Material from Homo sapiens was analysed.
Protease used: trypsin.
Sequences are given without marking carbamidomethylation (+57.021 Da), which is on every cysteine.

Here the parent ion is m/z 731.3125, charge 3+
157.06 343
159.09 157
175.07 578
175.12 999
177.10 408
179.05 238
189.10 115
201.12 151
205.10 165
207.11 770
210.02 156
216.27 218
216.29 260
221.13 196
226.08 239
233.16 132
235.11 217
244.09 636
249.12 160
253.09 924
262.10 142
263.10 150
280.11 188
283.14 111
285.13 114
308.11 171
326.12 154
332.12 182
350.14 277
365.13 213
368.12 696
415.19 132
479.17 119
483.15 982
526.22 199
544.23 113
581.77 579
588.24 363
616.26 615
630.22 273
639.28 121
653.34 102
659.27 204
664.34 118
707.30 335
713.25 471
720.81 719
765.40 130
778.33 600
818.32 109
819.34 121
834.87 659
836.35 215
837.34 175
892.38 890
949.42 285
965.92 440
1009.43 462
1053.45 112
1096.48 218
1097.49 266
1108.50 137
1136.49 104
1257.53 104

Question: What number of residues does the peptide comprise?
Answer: A total of 17 residues.

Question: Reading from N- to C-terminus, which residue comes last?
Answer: Arginine [R].

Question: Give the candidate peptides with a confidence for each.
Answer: SSSFDLDYDFQRDYYDR
How sure: secure, 99%
Other candidates: none

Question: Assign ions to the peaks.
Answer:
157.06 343 b2-H2O
159.09 157 n/a
175.07 578 b2
175.12 999 y1
177.10 408 n/a
179.05 238 n/a
189.10 115 n/a
201.12 151 n/a
205.10 165 n/a
207.11 770 n/a
210.02 156 n/a
216.27 218 n/a
216.29 260 n/a
221.13 196 n/a
226.08 239 n/a
233.16 132 n/a
235.11 217 n/a
244.09 636 b3-H2O
249.12 160 n/a
253.09 924 n/a
262.10 142 b3
263.10 150 n/a
280.11 188 n/a
283.14 111 n/a
285.13 114 n/a
308.11 171 n/a
326.12 154 n/a
332.12 182 n/a
350.14 277 n/a
365.13 213 n/a
368.12 696 n/a
415.19 132 n/a
479.17 119 n/a
483.15 982 n/a
526.22 199 n/a
544.23 113 n/a
581.77 579 y8²⁺
588.24 363 n/a
616.26 615 n/a
630.22 273 n/a
639.28 121 y9²⁺
653.34 102 n/a
659.27 204 n/a
664.34 118 n/a
707.30 335 n/a
713.25 471 n/a
720.81 719 y10²⁺
765.40 130 n/a
778.33 600 y11²⁺
818.32 109 n/a
819.34 121 n/a
834.87 659 y12²⁺
836.35 215 n/a
837.34 175 n/a
892.38 890 y13²⁺
949.42 285 n/a
965.92 440 y14²⁺
1009.43 462 y15²⁺
1053.45 112 n/a
1096.48 218 n/a
1097.49 266 n/a
1108.50 137 n/a
1136.49 104 n/a
1257.53 104 n/a

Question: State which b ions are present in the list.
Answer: b2 and b3.

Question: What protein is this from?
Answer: Heterogeneous nuclear ribonucleoproteins C1/C2 (HNRNPC, P07910), residues 119 to 135.

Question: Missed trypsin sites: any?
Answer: 1 (after R12).

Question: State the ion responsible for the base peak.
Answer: mz=175.12; ion=y1; description=the last residue (R), charge 1+